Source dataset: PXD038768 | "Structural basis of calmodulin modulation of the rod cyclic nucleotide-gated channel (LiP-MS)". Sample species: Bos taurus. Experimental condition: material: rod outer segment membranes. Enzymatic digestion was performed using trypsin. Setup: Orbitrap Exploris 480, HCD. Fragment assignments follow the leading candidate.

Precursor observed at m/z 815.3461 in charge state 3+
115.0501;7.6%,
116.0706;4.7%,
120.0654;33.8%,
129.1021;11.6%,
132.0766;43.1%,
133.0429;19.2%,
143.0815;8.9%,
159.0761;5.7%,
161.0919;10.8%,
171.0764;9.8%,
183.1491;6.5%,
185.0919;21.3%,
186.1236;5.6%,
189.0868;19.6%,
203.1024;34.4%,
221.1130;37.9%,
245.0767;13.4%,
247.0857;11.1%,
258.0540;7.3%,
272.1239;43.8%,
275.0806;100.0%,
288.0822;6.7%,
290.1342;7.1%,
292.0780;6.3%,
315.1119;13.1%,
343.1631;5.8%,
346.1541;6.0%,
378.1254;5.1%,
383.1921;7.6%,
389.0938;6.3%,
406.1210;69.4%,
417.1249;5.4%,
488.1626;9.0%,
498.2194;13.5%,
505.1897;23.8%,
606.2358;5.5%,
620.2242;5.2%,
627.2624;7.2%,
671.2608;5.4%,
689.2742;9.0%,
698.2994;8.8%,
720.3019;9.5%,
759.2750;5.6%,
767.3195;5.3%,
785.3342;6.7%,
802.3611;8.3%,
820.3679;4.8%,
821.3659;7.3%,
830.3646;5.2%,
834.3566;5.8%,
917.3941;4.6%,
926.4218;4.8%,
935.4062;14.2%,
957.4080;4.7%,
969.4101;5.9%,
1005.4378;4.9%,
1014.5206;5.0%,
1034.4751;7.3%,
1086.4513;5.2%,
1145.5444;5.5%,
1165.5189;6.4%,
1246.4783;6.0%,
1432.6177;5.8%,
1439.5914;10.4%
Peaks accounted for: 120.07 is y1 +T, 221.11 is y2 +T, 1005.44 is y10, 275.08 is b2 +NC[+57.0215], 406.12 is b3 +M, 505.19 is b4 +V, 606.24 is b5 +T, 820.37 is b7 +TL, 1439.59 is b12, 720.30 is b12++, 203.10 is y2-H2O, 290.13 is y3-H2O, 258.05 is b2-NH3, 389.09 is b3-NH3, 488.16 is b4-NH3, 689.27 is b6-H2O, 802.36 is b7-H2O, 247.09 is a2, 378.13 is a3, 159.08 is AS internal, 161.09 is ST-CO internal, 171.08 is ST-H2O internal, 186.12 is GK internal, 189.09 is ST internal, 245.08 is DE internal, 288.08 is GDD internal, 292.08 is C[+57.0215]M internal, 346.15 is C[+57.0215]GK internal, 383.19 is PLGD internal, 417.12 is GDDE internal, 498.22 is PLGDD internal, 627.26 is PLGDDE internal, 133.04 is imm C(cam)
Rank 1: NC[+57.0215]MVTTLC[+57.0215]C[+57.0215]GKNPLGDDEASTT, very likely
Protein: Rhodopsin (RHO, P02699)
Organism: Bos taurus
Peptide ends: one end was not made by the enzyme
Stretches of unproven order: N1-C2, T6-L7, C8-N12, P13-S20